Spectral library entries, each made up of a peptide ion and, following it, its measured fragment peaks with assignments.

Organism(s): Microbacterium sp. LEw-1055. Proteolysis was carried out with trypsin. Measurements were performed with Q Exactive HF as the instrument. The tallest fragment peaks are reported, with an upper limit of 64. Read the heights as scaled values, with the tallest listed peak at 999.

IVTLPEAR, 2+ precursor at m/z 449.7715
86.0970=999 = immonium L/I
72.0814=437 = immonium V
185.1645=322 = a2
175.1185=194 = y1
686.3797=182 = y6
70.0657=174 = immonium P
213.2819=157
129.1020=139
136.0755=129
246.1550=121 = y2
84.0816=96
213.1597=78 = b2
472.2517=77 = y4
171.0988=56
207.1140=50
187.1430=50
69.0707=39
Confidence: 90%
Next best: IVDVTPVR (5%)

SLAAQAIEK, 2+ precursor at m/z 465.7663
173.1285=999 = a2
86.0970=369 = immonium L/I
201.1235=196 = b2
342.1768=125 = int(AAQA)
271.1396=115 = int(AAQ)
87.0560=96
101.0714=73 = immonium Q
615.3597=71
258.1448=65 = y2-H2O
200.1031=65 = int(AQ)
174.0877=55
730.4147=50 = y7
147.1131=49 = y1
389.2402=48 = y3
202.0819=47
460.2759=44 = y4
276.1568=40 = y2
175.1191=23
129.1026=22 = y1-H2O
84.0813=22 = immonium K-NH3
157.0608=21
88.0398=21
115.0870=20 = int(AA-CO)
731.4058=20
129.0662=20
297.1551=20
213.3814=19
659.3663=18 = y6
136.0761=18
728.4399=18
115.0505=17
128.1070=17
130.0863=16 = y1-NH3
70.0296=15
262.1528=15
339.2021=14
487.2983=14
185.1282=14 = int(LA)
157.1335=13 = int(LA-CO)
455.2633=13
315.1657=13
584.3044=13
143.0814=12 = int(AA)
Confidence: 99%